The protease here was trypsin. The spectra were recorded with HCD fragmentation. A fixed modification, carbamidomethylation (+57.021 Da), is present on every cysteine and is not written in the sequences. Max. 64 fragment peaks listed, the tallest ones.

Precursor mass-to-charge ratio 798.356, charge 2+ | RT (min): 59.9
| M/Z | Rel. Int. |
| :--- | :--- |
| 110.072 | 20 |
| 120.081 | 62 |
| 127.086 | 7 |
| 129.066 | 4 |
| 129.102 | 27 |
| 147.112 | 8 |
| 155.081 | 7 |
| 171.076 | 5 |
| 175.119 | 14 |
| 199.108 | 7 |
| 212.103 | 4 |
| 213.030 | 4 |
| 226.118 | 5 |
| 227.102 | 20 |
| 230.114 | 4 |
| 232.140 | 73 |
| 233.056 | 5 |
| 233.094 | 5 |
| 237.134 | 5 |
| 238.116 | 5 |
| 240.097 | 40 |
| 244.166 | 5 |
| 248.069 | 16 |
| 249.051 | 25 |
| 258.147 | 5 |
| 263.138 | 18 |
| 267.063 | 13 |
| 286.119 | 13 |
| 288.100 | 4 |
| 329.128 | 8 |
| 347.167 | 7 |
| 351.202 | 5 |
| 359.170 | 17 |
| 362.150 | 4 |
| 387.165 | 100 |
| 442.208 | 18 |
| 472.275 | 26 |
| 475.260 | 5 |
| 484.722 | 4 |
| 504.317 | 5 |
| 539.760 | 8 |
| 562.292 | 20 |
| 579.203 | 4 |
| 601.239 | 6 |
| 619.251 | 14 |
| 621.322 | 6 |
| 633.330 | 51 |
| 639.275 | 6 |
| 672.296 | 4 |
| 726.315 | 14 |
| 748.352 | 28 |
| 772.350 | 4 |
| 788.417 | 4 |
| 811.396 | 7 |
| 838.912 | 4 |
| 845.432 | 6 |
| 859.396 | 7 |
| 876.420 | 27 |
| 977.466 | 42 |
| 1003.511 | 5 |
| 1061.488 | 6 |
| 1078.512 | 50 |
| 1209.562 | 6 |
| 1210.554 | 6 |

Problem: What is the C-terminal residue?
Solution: Arginine [R].

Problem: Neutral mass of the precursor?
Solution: The neutral mass is 1594.697 Da, from (m/z − 1.00728) × 2.

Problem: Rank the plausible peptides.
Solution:
#1 (-17.03)-QQFMTTQDASKDGR, confident, 99%

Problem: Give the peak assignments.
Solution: y1 175.119 | y2 232.140 | y3 347.167 | y4 475.260 | y5 562.292 | y6 633.330 | y7 748.352 | y8 876.420 | y9 977.466 | y10 1078.512 | y10 2+ 539.760 | y11 1209.562 | b2 240.097 | b3 387.165 | b5 619.251 | y8-NH3 859.396 | y10-NH3 1061.488 | b5-H2O 601.239 | a2 212.103 | a3 359.170 | int. TQ 230.114 | int. MT 233.094 | immonium F 120.081

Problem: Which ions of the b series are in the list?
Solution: b2, b3 and b5.

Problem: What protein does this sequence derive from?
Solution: Secretagogin (SCGN, O76038), residues 64 to 77.

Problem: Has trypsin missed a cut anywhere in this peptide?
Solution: It contains 1, located after K11.

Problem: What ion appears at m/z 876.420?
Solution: The peak at m/z 876.420 comes from y8, that is, the last 8 residues (QDASKDGR), charge 1+.